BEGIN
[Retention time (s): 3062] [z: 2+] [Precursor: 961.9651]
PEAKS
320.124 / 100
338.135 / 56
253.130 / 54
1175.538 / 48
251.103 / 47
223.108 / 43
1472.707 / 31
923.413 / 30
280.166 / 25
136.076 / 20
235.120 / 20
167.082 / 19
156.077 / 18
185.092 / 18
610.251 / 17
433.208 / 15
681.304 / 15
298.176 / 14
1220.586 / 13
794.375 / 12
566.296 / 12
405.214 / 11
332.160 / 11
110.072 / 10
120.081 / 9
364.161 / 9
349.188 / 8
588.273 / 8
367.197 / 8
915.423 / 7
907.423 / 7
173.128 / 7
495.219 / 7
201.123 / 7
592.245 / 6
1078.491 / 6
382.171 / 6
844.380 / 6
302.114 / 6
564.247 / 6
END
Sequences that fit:
* SYSLPSLPYAYDALEPH [99%]
Chemical formula: C90H127N19O28 | Monoisotopic mass: 1921.9098 Da | Matched intensity: 82% | Bonds covered: 11 of 16 | Neutral mass: 1921.916 Da
Peak annotations:
  320.124 b3-18
  338.135 b3
  253.130 y2
  1175.538 y10
  251.103 b2
  223.108 a2
  1472.707 y13
  280.166 internal SLP-18
  136.076 imm. Y
  235.120 y2-18
  167.082 internal PS-18
  156.077 y1
  185.092 internal PS
  610.251 internal PYAYD
  433.208 b4-18
  298.176 internal SLP
  566.296 y5
  332.160 internal PYA
  110.072 imm. H
  364.161 y3-18
  588.273 y10^2
  915.423 y8
  173.128 internal SL-28
  201.123 internal SL
  1078.491 y9
  382.171 y3
  844.380 y7

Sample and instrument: The proteins underwent trypsin digestion. Recorded on Q Exactive.